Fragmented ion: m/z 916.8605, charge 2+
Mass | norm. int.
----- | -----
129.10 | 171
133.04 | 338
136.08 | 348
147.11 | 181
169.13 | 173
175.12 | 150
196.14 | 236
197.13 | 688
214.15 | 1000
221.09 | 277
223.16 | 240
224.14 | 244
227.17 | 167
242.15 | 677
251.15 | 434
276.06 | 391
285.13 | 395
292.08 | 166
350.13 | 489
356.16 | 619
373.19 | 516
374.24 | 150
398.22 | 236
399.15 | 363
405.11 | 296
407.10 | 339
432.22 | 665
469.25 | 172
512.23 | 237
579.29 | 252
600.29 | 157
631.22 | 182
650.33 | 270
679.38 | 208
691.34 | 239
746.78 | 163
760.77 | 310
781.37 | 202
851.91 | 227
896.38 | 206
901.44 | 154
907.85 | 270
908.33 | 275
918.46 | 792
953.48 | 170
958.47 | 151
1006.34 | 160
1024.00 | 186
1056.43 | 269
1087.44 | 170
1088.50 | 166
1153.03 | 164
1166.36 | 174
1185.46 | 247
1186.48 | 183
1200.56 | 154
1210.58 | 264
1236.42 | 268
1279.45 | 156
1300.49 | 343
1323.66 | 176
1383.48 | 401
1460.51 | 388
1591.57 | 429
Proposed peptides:
#1 QLMC[Carbamidomethyl]DEC[Carbamidomethyl]DMAFHIY (confidence 99%)
Modified residues: carbamidomethylation on C4 and carbamidomethylation on C7
Intensity explained: 61%
Protein match: E3 ubiquitin-protein ligase UHRF1 (UHRF1, Q96T88)
Residues: 330-343
Protein's organism: Homo sapiens
Fragment matches: a2 at 214.15 | b2 at 242.15 | y3 at 432.22 | b3-NH3 at 356.16 | b3 at 373.19 | internal HI at 251.15 | y12 at 1591.57 | b11-H2O at 1383.48 | internal FH at 285.13 | internal C[Carbamidomethyl]D at 276.06 | y11 at 1460.51 | immonium Y at 136.08 | y10 at 1300.49 | internal MC[Carbamidomethyl]D at 407.10 | immonium C(cam) at 133.04 | b12-H2O^2+ at 760.77 | internal C[Carbamidomethyl]DE at 405.11 | precursor-NH3^2+ at 908.33 | y5 at 650.33 | precursor-H2O^2+ at 907.85 | y8 at 1056.43 | b10-H2O at 1236.42 | y4 at 579.29 | y9 at 1185.46 | b2-H2O at 224.14 | internal HI-CO at 223.16 | internal FHI at 398.22 | y7 at 896.38 | y6 at 781.37 | b5-NH3 at 631.22 | b9-NH3 at 1166.36 | internal AFHI at 469.25 | internal MC[Carbamidomethyl] at 292.08

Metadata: The sample analysed here came from Homo sapiens. Experimental condition: strain: K562; treatment: none (nuclear proteome); extract: nuclear extract, FASP digest; method: label-free, SAX fractionation; fraction: SAX pH 3. Which fragmentation method? HCD.